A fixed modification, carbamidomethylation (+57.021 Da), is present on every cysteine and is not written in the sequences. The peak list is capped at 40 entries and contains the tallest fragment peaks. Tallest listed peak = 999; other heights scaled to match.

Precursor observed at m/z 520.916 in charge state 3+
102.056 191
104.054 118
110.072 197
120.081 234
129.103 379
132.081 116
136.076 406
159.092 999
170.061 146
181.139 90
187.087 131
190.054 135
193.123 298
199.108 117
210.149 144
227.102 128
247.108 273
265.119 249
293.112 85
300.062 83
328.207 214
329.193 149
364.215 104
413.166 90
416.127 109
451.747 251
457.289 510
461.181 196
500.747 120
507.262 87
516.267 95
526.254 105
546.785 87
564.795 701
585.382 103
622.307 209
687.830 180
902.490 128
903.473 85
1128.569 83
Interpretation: WMDPEGEMKPGRK - very strong
Modified residues: none; Calculated monoisotopic mass: 1559.7225 Da; Bonds covered: 7 of 12; Source protein: Activated RNA polymerase II transcriptional coactivator p15 (SUB1, P53999); Location: 89-101; Taxon: Homo sapiens; Observed mass: 1559.726 Da
Assignments: immonium E = 102.056, immonium M = 104.054, y1-H2O = 129.103, immonium W = 159.092, internal PE-CO = 199.108, internal PE = 227.102, internal PEGE = 413.166, y8++ = 451.747, y4 = 457.289, y9-H2O++ = 507.262, y9++ = 516.267, y10++ = 564.795, y5 = 585.382, y11++ = 622.307, y12++ = 687.830, y8 = 902.490, y10 = 1128.569

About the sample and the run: Sample organism: Homo sapiens. Sample details: material: cultured cells; method: SILAC triplex (light, medium, heavy), Q Exactive HCD DDA; mixed cell types: embryonic stem cells, embryonic stem cell-derived MSC, bone marrow-derived MSC; extract: chromatin-bound protein fraction; fraction: 3. These are HCD spectra.